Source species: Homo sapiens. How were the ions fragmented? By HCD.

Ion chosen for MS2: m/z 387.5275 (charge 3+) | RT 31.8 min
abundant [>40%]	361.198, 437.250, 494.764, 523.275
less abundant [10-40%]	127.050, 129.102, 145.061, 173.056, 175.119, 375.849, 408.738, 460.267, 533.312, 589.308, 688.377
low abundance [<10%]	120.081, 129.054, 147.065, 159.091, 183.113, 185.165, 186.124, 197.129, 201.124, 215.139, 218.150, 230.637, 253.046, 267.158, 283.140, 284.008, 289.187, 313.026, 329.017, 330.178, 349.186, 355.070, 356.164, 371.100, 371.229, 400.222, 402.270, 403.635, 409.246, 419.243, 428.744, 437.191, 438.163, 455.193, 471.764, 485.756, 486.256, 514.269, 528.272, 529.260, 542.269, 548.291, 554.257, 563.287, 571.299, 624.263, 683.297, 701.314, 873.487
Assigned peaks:
a2: 145.061
imm W: 159.091
b2: 173.056
y1: 175.119
internal-GK: 186.124
y3++: 230.637
y8+++: 330.178
y9+++: 349.186
y2: 361.198
y6-NH3++: 400.222
y6++: 408.738
y7++: 437.250
b5-H2O: 455.193
y3: 460.267
y8-H2O++: 485.756
y8-NH3++: 486.256
y8++: 494.764
y9-H2O++: 514.269
y9++: 523.275
b6-H2O: 554.257
y4-H2O: 571.299
y4: 589.308
b7-H2O: 683.297
y5: 688.377
b7: 701.314
y7: 873.487
Possible identities: {"DGN[+0.9840]GKVEVWR": "confident"}
Elemental formula: C50H77N15O17
Calculated monoisotopic mass: 1159.5622 Da
Share of listed intensity explained: 73%
Taxon: Homo sapiens
Observed mass: 1159.561 Da